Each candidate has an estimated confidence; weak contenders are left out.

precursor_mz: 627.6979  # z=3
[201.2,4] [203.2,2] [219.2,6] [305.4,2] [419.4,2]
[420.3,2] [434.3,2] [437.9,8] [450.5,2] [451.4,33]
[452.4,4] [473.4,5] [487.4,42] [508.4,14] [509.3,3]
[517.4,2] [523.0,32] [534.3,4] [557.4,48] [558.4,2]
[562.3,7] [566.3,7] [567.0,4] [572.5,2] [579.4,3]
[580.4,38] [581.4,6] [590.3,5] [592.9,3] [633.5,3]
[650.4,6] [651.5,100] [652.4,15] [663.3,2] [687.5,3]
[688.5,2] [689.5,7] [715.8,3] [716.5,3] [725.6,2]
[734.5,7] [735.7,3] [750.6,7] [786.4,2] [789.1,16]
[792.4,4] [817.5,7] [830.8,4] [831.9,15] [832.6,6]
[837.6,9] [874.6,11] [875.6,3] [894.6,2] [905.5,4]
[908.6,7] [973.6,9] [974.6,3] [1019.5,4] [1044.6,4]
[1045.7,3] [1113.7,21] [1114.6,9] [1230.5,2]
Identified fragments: 419.4 y5++, 434.3 b1, 437.9 b6++, 451.4 y1, 452.4 y1 iso1, 473.4 b2-H2O, 487.4 b7++, 523.0 b8++, 557.4 b9-H2O++, 566.3 b9++, 580.4 y2, 581.4 y2 iso1, 590.3 b3, 633.5 y3-H2O, 651.5 y3, 652.4 y3 iso1, 689.5 b4, 750.6 y4, 817.5 b5, 837.6 y5, 874.6 b6, 875.6 b6 iso1, 908.6 y6, 973.6 b7, 974.6 b7 iso1, 1044.6 b8, 1045.7 b8 iso1, 1113.7 b9-H2O, 1114.6 b9-H2O iso1
Sequence: [iTRAQ8plex]-EGVVQGVASVAEK[iTRAQ8plex]
Probability correct: 99%
Modifications: an iTRAQ 8-plex tag on the N-terminus and an iTRAQ 8-plex tag on K13
Chemical formula: C68[13C]14H141N21[15N]2O26
Explained intensity: 75%
Source protein: Beta-synuclein (Sncb, Q63754)
Location: 46-58
Stretches of unproven order: G2-V3

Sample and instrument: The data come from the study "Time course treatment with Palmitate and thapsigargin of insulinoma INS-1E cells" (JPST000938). Origin (species): Rattus rattus. Sample conditions: material: INS-1E insulinoma cells; strain: INS-1E. Digestion was done with trypsin. Tandem mass spectra were obtained on LTQ Orbitrap Velos by means of CID fragmentation. Fragments were measured at unit resolution, so match them within 0.5 m/z.